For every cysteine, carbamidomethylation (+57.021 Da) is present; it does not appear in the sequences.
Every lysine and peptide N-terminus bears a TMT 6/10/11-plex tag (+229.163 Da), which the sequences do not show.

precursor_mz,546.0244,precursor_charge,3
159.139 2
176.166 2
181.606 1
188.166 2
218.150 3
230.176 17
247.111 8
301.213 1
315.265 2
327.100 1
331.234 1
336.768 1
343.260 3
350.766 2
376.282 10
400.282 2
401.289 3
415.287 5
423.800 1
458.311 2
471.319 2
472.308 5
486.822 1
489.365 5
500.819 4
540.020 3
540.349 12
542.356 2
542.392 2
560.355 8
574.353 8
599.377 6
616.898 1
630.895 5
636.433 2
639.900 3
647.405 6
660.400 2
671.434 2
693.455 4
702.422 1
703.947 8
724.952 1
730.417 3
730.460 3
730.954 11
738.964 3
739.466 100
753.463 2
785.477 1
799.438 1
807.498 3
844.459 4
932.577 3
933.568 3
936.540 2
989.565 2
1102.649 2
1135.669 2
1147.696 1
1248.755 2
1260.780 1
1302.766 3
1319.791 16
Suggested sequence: LKENGFIK - confident
Molecular formula: C68[13C]12H133N14[15N]3O18 | Theoretical neutral mass: 1635.0328 Da | Share of listed intensity explained: 25% | Cleavages seen: 7 of 7 | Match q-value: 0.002 | Protein: Methionine--tRNA ligase (metG, Q8X7E7) | Location: 114-121 | Precursor neutral mass: 1635.051 Da | Order not shown by the fragments: none
Identified fragments:
ion	m/z
precursor-NH3+++	540.35
y1	376.28
b6++	574.35
y7++	647.41
y2	489.37
b3++	415.29
b4++	472.31
b7++	630.90
y4	693.46
b5++	500.82
y5	807.50
precursor-H2O+++	540.02
b1	343.26
a1	315.27
b2++	350.77
y6	936.54
y3	636.43
b6	1147.70
b7	1260.78

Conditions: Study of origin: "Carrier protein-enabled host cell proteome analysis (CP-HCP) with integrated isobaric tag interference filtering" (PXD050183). This one is from Escherichia coli. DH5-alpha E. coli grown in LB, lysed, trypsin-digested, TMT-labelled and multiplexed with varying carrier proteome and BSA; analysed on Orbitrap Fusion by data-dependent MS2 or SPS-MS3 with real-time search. Experimental condition: strain: DH5-alpha; material: cell lysate digest; medium: LB broth. Digestion was done with trypsin. Instrument used: Orbitrap Fusion. Fragmentation used: HCD.